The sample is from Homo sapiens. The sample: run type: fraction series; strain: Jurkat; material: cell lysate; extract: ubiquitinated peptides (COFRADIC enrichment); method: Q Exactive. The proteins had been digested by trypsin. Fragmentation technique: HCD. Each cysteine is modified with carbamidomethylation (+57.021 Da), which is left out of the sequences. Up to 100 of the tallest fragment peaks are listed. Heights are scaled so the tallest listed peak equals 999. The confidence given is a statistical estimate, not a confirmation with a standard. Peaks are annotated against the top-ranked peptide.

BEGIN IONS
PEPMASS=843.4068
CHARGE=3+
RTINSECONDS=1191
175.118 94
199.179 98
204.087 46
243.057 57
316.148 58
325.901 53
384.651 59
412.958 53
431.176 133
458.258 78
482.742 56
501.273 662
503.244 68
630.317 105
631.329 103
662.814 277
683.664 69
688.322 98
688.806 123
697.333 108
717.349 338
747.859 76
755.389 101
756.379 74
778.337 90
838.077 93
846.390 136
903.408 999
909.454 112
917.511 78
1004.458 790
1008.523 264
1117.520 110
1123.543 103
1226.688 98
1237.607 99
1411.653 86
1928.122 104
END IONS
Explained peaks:
175.118	y(1)+
501.273	y(4)+
630.317	y(5)+
717.349	y(6)+
846.390	y(7)+
903.408	y(8)+
1004.458	y(9)+
909.454	b(8)+
1008.523	b(9)+
1123.543	b(10)+
662.814	b(12)++
1411.653	b(13)+
Peptide call: (+42.01)-IISAHGCKVDNSSLTGESEPQTR - 99%
PTMs: acetylation on the N-terminus; Elemental formula: C103H170N32O40S; Theoretical neutral mass: 2527.1973 Da; Error: +0.5 ppm; Intensity explained: 64%; Bonds covered: 12 of 22; Protein: Sodium/potassium-transporting ATPase subunit alpha-3 (ATP1A3, P13637); Organism: Homo sapiens